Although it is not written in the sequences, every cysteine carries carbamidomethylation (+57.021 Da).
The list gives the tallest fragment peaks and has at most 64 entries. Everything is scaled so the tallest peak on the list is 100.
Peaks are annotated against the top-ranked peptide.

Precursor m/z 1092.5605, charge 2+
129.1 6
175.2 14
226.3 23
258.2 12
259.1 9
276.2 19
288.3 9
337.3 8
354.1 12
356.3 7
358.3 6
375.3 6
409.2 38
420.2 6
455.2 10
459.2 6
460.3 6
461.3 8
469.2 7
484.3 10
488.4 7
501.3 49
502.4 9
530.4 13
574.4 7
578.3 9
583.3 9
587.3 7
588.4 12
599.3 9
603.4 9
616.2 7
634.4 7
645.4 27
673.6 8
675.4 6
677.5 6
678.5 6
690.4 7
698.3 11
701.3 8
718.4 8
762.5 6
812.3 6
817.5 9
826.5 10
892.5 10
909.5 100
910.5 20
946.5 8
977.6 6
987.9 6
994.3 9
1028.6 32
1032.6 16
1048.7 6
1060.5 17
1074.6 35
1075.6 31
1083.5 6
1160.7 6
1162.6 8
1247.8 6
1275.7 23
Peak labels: 276.2 is y2 +QE, 501.3 is y4 +PQ, 616.2 is y5 +D, 812.3 is y7 +PV, 909.5 is y8 +P, 599.3 is b5, 826.5 is b7 +VK, 1162.6 is b11, 1275.7 is b12 +I, 258.2 is y2-H2O, 484.3 is y4-NH3, 892.5 is y8-NH3, 226.3 is b2-H2O, 977.6 is b9-NH3, 1074.6 is b10-NH3, 698.3 is b6 or y6-NH3, 1083.5 is prec-H2O^2, 502.4 is y4+i, 910.5 is y8+i
Suggested sequence: DKPEEVKPAPAIPPVDPQQE
Assignment confidence: almost certain
PTMs: none; Formula: C97H154N24O33; Monoisotopic mass: 2183.1110 Da; Share of listed intensity explained: 44%; Bond coverage: 8 of 19; Neutral mass: 2183.106 Da; Residues the ladder does not order: D1-E5, V6-K7, P8-A11, P14-V15, P17-Q18, Q19-E20

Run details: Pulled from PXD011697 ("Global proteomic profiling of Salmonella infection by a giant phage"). Derived from Salmonella phage SPN3US. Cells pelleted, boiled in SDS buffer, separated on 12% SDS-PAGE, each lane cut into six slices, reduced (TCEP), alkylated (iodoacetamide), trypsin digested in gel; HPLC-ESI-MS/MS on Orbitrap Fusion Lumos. Recorded for this sample: material: cells; medium: M9CA medium with glucose. Protein digestion was performed with trypsin. Acquisition instrument: Orbitrap Fusion Lumos. Fragment m/z values are accurate only to about 0.5.